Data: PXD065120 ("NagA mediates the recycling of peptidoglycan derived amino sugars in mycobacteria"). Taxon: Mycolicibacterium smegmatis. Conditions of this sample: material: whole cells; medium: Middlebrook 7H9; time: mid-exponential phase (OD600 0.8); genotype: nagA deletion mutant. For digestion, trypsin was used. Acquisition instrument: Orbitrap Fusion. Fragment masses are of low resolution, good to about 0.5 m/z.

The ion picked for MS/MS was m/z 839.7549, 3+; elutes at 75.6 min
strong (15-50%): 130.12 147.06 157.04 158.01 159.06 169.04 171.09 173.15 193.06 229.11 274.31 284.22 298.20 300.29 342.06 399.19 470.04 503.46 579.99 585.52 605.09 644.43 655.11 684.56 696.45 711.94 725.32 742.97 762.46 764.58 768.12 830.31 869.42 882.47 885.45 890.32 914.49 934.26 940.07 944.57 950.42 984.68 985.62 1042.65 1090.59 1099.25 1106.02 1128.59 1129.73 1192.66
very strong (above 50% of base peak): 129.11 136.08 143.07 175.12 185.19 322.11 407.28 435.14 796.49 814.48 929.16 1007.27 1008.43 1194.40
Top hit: ETGKEVVAVAIDLGQGGEDM(+15.99)EVVR
Assignment confidence: very strong, 99%
Modifications: oxidation on M20 | Formula: C105H177N29O40S | Theoretical neutral mass: 2516.2428 Da | Intensity explained: 18% | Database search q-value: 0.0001 | Protein's organism: Mycolicibacterium smegmatis | Measured neutral mass: 2516.243 Da | Order not fixed by the main ion series: E1-V6, V7-A8, V9-A10, I11-L13, G14-Q15, G17-E18, D19-V22
Peak labels: y1 175.12, y2 274.31, b6 644.43, y6 764.58, b8 814.48, y8 950.42, b10 984.68, y9 1007.27, y9 M+1 1008.43, y11 1192.66